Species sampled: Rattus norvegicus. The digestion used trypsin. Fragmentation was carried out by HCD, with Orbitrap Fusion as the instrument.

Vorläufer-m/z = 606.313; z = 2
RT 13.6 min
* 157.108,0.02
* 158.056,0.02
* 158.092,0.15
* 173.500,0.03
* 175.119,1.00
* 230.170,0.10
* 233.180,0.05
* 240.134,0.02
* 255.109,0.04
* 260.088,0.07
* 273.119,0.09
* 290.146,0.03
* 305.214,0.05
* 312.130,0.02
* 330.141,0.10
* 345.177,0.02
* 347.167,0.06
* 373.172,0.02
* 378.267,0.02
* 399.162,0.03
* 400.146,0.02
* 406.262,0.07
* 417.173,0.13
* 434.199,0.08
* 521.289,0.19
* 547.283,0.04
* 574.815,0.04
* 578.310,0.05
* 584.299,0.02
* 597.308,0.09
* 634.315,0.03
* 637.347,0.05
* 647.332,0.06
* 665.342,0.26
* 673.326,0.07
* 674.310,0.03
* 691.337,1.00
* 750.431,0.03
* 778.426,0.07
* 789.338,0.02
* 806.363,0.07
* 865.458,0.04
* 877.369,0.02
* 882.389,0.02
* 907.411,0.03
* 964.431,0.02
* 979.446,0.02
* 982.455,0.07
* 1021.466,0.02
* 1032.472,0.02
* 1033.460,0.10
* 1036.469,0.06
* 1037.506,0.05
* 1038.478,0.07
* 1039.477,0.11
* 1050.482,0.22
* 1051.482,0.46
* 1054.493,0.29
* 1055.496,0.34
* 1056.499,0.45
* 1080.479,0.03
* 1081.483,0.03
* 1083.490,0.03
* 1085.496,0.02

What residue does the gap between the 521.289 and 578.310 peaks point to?
The step is 57.021; glycine (G) has residue mass 57.021 and matches it.

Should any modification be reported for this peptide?
Yes. Reportable: a TMTpro tag on the N-terminus.

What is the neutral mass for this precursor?
Subtract 1.00728 from the m/z and multiply the result by 2: 1210.611 Da.

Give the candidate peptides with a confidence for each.
(+304.21)-TDGSISGDR - 0.99

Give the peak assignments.
157.11 (y1-18); 158.09 (y1-17); 175.12 (y1); 260.09 (internal DGS); 273.12 (y2-17); 290.15 (y2); 305.21 (whole tag); 330.14 (y3-17); 345.18 (internal GSIS); 347.17 (y3); 373.17 (internal DGSI); 378.27 (a1); 406.26 (b1); 417.17 (y4-17); 434.20 (y4); 521.29 (b2); 547.28 (y5); 578.31 (b3); 597.31 (precursor-18^2); 634.32 (y6); 637.35 (a4); 647.33 (b4-18); 665.34 (b4); 673.33 (y7-18); 674.31 (y7-17); 691.34 (y7); 750.43 (a5); 778.43 (b5); 789.34 (y8-17); 806.36 (y8); 865.46 (b6); 1037.51 (b8)

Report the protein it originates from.
FMR1 autosomal homolog 2 (Fxr2, A0A8J8YNR6), residues 674 to 682 (other genes whose proteins hold it: 1).

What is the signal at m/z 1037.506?
Ion: b8. m/z: 1037.506. Corresponds to the first 8 residues (TDGSISGD), charge 1+.

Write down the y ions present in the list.
y1, y2, y3, y4, y5, y6, y7 and y8.